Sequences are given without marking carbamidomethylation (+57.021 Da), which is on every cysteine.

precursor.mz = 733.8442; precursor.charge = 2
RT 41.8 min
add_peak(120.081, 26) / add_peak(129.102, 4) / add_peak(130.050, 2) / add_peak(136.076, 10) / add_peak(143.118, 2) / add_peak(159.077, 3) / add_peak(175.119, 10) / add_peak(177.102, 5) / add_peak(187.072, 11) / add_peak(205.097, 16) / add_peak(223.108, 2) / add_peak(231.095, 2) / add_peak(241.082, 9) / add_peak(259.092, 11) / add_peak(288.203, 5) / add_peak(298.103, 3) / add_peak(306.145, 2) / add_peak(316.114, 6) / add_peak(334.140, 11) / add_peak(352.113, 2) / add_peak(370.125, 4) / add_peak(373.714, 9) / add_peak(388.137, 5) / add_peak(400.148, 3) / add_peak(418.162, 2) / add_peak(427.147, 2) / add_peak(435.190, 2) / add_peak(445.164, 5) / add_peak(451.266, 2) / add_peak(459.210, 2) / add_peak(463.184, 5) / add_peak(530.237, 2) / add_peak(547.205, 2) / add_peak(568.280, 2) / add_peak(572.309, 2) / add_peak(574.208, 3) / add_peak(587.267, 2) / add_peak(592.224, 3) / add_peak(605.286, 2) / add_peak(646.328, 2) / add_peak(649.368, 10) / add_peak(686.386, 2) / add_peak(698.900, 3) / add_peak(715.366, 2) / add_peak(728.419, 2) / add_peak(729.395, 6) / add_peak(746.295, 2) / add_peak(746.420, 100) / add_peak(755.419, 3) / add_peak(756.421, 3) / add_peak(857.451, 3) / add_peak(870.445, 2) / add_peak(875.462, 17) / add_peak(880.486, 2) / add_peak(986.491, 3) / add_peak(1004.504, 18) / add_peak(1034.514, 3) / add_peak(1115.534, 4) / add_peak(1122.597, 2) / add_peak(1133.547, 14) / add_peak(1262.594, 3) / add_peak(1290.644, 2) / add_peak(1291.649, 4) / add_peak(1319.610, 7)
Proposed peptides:
  FGEEEEPPTYIR (confidence 99%)
PTMs: none; Bonds covered: 10 of 11; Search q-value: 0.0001; Measured neutral mass: 1465.674 Da
Ion assignments: {"y1+": 175.119, "y2+": 288.203, "y3+": 451.266, "y5+": 649.368, "y6+": 746.420, "y6++": 373.714, "y7+": 875.462, "y8+": 1004.504, "y9+": 1133.547, "y10+": 1262.594, "y11+": 1319.610, "b2+": 205.097, "b3+": 334.140, "b4+": 463.184, "b5+": 592.224, "y6-NH3+": 729.395, "y7-H2O+": 857.451, "y8-H2O+": 986.491, "y9-H2O+": 1115.534, "a2+": 177.102, "a3+": 306.145, "a4+": 435.190, "internal GE-CO": 159.077, "internal GE": 187.072, "internal EE-H2O": 241.082, "internal EE": 259.092, "internal GEE-H2O": 298.103, "internal GEE": 316.114, "internal EEE-H2O": 370.125, "internal EEE": 388.137, "internal PPTYI": 572.309, "Imm-F": 120.081, "Imm-Y": 136.076}

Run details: Experimental condition: organism: Metallosphaera javensis; material: whole cells; treatment: none (host monoculture). Digestion of the proteins employed trypsin. Spectra from Orbitrap Exploris 480, fragmentation method HCD.